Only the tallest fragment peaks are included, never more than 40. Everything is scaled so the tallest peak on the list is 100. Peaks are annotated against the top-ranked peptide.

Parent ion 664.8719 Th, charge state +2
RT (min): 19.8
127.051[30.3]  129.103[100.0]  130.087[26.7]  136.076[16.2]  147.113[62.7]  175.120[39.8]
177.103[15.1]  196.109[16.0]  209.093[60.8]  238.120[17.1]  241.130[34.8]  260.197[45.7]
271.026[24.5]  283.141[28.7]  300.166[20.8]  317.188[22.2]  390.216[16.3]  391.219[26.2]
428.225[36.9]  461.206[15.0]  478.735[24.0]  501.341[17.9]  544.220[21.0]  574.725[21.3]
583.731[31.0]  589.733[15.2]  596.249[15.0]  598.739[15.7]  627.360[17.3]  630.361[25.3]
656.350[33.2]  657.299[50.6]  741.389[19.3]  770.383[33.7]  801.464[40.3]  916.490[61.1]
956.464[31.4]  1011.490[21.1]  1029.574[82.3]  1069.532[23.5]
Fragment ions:
m/z 147.113: y1
m/z 260.197: y2
m/z 501.341: y4
m/z 801.464: y6
m/z 916.490: y7
m/z 1029.574: y8
m/z 300.166: b2
m/z 956.464: b7
m/z 478.735: b7²⁺
m/z 129.103: y1-H2O
m/z 130.087: y1-NH3
m/z 283.141: b2-NH3
m/z 544.220: internal-DHYQ
m/z 136.076: immonium Y
Leading candidate: NK(cam)LDHYQILK 0.50 or (cam)-NKLDHYQILK 0.20
The fragments leave the site open.

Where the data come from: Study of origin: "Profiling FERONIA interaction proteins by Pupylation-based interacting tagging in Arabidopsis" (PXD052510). The sample was obtained from Arabidopsis thaliana. The study profiles proteins interacting with the receptor kinase FERONIA in Arabidopsis using pupylation-based proximity tagging (PUP-IT) with FLAG-PupE enrichment. Protoplasts transiently expressing FER-PafA (or PafA alone) and seedlings or flowers of an estradiol-inducible PUP-IT FER transgenic line (estradiol versus DMSO) were analysed in triplicate. Conditions of this sample: strain: Col-0; extract: anti-FLAG immunoprecipitation of pupylated proteins. enzyme=trypsin. Acquired on Orbitrap Fusion Lumos with HCD.